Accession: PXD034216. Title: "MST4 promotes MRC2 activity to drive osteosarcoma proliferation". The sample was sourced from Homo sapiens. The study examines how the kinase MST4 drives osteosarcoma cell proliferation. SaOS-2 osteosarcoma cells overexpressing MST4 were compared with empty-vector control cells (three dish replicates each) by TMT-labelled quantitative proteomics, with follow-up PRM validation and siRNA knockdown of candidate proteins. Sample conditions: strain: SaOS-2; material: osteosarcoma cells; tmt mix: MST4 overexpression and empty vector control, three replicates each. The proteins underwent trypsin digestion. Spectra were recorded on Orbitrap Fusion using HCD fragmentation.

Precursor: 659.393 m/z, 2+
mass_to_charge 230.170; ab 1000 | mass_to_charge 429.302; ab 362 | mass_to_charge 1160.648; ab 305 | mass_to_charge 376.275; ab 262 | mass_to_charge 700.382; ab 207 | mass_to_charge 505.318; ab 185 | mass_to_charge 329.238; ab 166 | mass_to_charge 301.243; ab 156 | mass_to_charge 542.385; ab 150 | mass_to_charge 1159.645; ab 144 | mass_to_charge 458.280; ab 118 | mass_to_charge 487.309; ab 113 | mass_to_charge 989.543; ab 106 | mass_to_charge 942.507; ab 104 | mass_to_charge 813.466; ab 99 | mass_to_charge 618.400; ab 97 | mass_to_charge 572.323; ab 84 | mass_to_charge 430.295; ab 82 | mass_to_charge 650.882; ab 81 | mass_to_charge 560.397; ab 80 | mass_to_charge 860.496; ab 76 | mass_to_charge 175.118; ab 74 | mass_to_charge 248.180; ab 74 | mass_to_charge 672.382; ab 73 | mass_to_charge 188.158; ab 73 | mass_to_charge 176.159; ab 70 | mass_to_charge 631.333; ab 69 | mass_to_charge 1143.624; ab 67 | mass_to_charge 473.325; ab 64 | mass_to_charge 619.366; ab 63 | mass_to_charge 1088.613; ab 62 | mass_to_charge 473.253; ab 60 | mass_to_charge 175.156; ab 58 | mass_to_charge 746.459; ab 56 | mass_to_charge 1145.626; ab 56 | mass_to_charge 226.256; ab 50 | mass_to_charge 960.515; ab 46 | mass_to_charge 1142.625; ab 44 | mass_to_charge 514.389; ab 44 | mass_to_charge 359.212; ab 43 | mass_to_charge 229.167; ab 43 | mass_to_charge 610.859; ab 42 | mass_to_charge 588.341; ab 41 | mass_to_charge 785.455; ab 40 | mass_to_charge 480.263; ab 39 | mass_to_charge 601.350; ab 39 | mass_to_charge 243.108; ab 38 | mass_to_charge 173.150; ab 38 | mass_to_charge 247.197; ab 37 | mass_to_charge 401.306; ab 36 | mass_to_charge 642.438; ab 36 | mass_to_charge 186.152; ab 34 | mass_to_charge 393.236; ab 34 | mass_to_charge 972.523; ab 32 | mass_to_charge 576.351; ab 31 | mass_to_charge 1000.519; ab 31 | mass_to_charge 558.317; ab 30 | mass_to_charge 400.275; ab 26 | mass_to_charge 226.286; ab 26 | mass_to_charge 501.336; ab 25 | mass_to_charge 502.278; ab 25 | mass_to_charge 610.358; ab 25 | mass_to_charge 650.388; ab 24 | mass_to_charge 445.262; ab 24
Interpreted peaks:
| m/z | ion |
|---|---|
| 376.275 | y_1 +K(tmt) |
| 505.318 | y_2 +E |
| 618.400 | y_3 +I |
| 746.459 | y_4 +Q |
| 860.496 | y_5 +N |
| 989.543 | y_6 +E |
| 329.238 | b_1 +(tmt)-V |
| 458.280 | b_2 +E |
| 572.323 | b_3 +N |
| 700.382 | b_4 +Q |
| 813.466 | b_5 +I |
| 942.507 | b_6 +E |
| 487.309 | y_2-H2O |
| 972.523 | y_6-NH3 |
| 301.243 | a_1 |
| 672.382 | a_4 |
| 650.388 | precursor-H2O++ |
| 650.882 | precursor-NH3++ |
| 230.170 | tag ion |
Matches:
  (tmt)-VENQIEK(tmt): near certain, 99%
Chemical formula: C52[13C]8H102N12[15N]2O18 | Explained intensity: 51% | Bond coverage: 6 of 6 | Precursor neutral mass: 1316.771 Da